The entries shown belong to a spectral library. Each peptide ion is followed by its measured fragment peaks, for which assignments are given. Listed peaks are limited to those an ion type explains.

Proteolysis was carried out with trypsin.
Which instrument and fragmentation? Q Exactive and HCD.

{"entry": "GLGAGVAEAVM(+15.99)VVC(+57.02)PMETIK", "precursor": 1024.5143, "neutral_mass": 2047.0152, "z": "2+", "mass_to_charge": [129.103, 143.118, 147.113, 171.113, 200.141, 228.135, 271.175, 285.157, 299.173, 328.199, 356.193, 361.244, 427.270, 437.252, 455.262, 508.286, 655.339, 708.372, 718.383, 878.406, 977.483, 1076.555, 1159.587, 1223.585, 1322.657, 1393.708, 1522.724, 1593.779], "rel_int": [225, 286, 253, 329, 221, 419, 197, 117, 207, 264, 325, 215, 544, 392, 303, 263, 303, 207, 999, 829, 799, 540, 376, 758, 497, 557, 360, 585], "label": ["y1-H2O", "a2", "y1", "b2", "a3", "b3", "a4", "internal GAGV", "b4", "a5", "b5", "y3", "a6", "b6-H2O", "b6", "b7-H2O", "b8", "b9-H2O", "y6", "y7", "y8", "y9", "y10-CH4SO", "y10", "y11", "y12", "y13", "y14"]}
Chance of being right: 0.99

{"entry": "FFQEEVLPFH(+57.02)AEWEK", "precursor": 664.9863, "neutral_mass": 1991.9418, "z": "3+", "mass_to_charge": [101.071, 102.055, 110.072, 120.081, 129.103, 130.087, 147.113, 159.092, 267.150, 295.143, 358.163, 387.152, 550.763, 607.304, 639.290, 662.316, 785.884, 786.380, 840.904, 841.404, 856.395, 1100.515, 1213.598], "rel_int": [129, 76, 163, 999, 81, 83, 125, 143, 425, 99, 93, 58, 220, 137, 59, 71, 58, 71, 56, 102, 91, 430, 70], "label": ["immonium Q", "immonium E", "immonium H", "immonium F", "y1-H2O", "y1-NH3", "y1", "immonium W", "a2", "b2", "internal EEV", "internal QEE", "y8^2", "y9^2", "internal PFH(+57.02)AE", "y5", "y12^2", "y12^2 M+1", "y13-H2O^2", "y13-NH3^2", "y6", "y8", "y9"]}
Chance of being right: 0.90